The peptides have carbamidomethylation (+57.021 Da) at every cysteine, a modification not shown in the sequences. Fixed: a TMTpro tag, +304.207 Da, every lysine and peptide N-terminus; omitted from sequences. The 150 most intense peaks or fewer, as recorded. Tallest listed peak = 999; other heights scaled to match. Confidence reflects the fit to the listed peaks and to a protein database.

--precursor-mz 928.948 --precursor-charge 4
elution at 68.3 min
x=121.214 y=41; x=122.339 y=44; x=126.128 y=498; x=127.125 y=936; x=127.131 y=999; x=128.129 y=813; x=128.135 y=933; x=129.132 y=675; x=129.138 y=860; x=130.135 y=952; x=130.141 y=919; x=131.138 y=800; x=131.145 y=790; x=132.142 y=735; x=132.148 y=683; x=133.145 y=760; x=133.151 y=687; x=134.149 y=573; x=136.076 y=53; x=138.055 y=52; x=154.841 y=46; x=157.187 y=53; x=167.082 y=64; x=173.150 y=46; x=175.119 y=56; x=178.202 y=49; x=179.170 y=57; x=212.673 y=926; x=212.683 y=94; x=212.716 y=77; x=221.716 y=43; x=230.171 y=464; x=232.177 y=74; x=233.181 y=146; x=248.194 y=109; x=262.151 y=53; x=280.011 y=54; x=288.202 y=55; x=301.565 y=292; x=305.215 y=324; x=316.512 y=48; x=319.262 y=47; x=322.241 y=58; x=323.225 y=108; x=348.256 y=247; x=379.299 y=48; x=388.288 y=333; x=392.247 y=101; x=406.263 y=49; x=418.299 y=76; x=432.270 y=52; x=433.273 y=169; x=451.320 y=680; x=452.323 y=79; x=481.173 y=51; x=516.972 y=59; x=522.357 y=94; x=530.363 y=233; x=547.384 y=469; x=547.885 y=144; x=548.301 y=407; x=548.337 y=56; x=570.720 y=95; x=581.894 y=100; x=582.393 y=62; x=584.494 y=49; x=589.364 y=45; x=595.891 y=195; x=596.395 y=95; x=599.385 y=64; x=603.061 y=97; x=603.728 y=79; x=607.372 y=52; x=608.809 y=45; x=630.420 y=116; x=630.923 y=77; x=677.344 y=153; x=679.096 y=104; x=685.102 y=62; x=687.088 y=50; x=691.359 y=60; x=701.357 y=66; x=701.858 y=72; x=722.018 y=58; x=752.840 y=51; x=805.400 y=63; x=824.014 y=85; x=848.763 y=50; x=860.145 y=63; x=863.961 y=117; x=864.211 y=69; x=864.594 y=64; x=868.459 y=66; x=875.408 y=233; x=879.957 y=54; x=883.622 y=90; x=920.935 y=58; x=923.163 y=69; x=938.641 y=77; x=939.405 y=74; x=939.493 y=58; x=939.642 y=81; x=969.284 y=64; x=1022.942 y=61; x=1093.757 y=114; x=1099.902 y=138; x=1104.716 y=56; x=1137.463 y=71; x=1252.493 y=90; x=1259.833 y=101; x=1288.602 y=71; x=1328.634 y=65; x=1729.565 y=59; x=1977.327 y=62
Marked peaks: tag reporter at 127.131 | tag reporter at 130.135 | tag reporter at 127.125 | tag reporter at 128.135 | tag reporter at 130.141 | tag reporter at 129.138 | tag reporter at 128.129 | tag reporter at 131.138 | tag reporter at 131.145 | tag reporter at 133.145 | tag reporter at 132.142 | tag reporter at 133.151 | tag reporter at 132.148 | y1 at 451.320 | tag reporter at 129.132 | tag reporter at 134.149 | tag reporter at 126.128 | y4++ at 547.384 | b2 at 548.301 | intact tag at 305.215 | b5-CH4SO at 875.408 | b1 at 433.273 | b3 at 677.344 | y4++ isotope at 547.885 | y6-H3PO4++ at 630.420 | y4 at 1093.757 | y6-H3PO4 at 1259.833 | y5-H3PO4++ at 581.894 | y2 at 883.622 | b8-H3PO4 at 1252.493 | y1 isotope at 452.323 | y6-H3PO4++ isotope at 630.923 | b5 at 939.405 | b7-H3PO4 at 1137.463 | y5-H3PO4++ isotope at 582.393
Candidates, best first:
1. QDEM[+15.9949]DES[+79.9663]DDDLDDKPS[+79.9663]PIKK - 99%
Chemical formula: C126[13C]28H252N28[15N]8O61P2S
Theoretical neutral mass: 3711.7622 Da
Bonds covered: 7 of 19
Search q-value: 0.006
Measured neutral mass: 3711.763 Da

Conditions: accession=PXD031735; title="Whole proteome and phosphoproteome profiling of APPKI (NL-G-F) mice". The sample was sourced from Mus musculus. Sample conditions: material: brain. Enzyme: trypsin. The mass spectrometer used was Q Exactive HF, with HCD as the fragmentation method.